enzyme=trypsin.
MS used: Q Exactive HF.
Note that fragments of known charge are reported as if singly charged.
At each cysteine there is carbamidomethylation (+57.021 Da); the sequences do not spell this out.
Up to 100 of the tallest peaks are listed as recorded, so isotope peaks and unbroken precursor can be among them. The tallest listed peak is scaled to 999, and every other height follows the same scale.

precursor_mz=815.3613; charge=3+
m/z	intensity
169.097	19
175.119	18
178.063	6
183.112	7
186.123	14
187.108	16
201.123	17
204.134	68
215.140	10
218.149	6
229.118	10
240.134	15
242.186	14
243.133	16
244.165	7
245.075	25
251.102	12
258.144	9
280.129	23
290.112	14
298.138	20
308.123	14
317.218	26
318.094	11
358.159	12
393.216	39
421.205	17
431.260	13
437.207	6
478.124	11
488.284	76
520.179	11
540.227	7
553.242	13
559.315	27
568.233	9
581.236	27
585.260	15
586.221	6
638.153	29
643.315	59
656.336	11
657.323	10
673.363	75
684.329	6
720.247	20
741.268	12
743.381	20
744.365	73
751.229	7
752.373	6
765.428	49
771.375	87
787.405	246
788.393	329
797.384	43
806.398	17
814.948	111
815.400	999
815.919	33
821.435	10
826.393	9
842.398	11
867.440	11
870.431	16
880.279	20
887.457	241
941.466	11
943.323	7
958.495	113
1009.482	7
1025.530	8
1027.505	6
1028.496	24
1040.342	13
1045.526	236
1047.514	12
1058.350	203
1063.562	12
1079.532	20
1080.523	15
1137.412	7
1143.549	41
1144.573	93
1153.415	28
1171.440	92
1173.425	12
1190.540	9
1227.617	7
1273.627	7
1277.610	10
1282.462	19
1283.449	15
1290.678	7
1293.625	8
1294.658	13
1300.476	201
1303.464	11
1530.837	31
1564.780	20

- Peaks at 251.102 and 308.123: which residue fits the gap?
  The spacing of 57.021 matches glycine (G), whose residue mass is 57.021.

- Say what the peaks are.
  y8 788.393
y9 887.457
y11 1045.526
b9 1058.350
b11 1300.476
y10 958.495
y12 1144.573
b10 1171.440
y8-NH3 771.375
y5 488.284
y7 673.363
y2 204.134
a4 393.216
b10-H2O 1153.415
b5 581.236
y6 559.315
y3 317.218
y11-NH3 1028.496
a3 280.129
b11-H2O 1282.462
internal DL-CO 201.123
b4 421.205
internal LE 243.133
y2-NH3 187.108
y9-NH3 870.431
internal SGI-H2O 240.134
b3 308.123
b3-H2O 290.112
y2-H2O 186.123
a5 553.242
b9-H2O 1040.342
y4 431.260
b6 741.268
b2 251.102
internal DLE 358.159
y10-NH3 941.466
y7-NH3 656.336
internal CSDD 478.124
internal SDD 318.094
internal DL 229.118
internal LE-CO 215.140
internal SGI 258.144
b8 943.323
y13 1273.627
y11-H2O 1027.505

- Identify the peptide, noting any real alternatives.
  YSGICCSDDLEVSAVDNAGNIGK (99%)

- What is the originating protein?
  Si:ch211-113d11.5 (si:ch211-113d11.5, A0A140LH96), residues 123 to 145.

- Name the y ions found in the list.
  y2, y3, y4, y5, y6, y7, y8, y9, y10, y11, y12 and y13.